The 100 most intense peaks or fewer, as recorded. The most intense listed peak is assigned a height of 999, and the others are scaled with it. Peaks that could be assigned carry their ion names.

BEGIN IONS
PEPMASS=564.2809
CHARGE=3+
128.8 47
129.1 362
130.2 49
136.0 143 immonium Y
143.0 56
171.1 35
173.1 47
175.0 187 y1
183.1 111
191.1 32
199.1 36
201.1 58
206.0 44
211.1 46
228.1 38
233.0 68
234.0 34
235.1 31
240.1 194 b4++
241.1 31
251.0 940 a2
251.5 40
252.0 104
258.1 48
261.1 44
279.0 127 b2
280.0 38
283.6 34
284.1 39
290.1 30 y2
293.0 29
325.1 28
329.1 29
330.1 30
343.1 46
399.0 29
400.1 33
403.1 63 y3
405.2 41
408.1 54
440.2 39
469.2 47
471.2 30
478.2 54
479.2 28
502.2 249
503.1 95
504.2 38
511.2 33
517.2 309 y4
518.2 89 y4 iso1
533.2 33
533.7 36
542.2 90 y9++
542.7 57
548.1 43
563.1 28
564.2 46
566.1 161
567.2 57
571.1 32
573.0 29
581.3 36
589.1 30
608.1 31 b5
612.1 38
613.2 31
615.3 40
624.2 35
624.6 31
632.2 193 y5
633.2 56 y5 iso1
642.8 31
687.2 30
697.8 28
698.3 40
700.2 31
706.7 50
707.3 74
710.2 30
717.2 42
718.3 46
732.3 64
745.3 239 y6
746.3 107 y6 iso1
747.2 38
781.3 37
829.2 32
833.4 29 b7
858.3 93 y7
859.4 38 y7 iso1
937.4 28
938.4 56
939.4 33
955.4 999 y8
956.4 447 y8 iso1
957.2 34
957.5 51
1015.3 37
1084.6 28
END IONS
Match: DYEAEKPILDNLDR
Assignment confidence: 99%
Could also be: -
Mods: none; Monoisotopic mass: 1689.8210 Da; Explained intensity: 52%; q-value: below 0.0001; Taxon: Trichodesmium erythraeum; Stretches of unproven order: D1-Y2, E3-A4

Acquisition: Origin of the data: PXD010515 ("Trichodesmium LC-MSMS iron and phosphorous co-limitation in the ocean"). The biological material was derived from Trichodesmium erythraeum IMS101. Conditions of this sample: strain: IMS101. The proteins underwent trypsin digestion. Instrument: Orbitrap Fusion. MS2 resolution: low (0.5 m/z tolerance).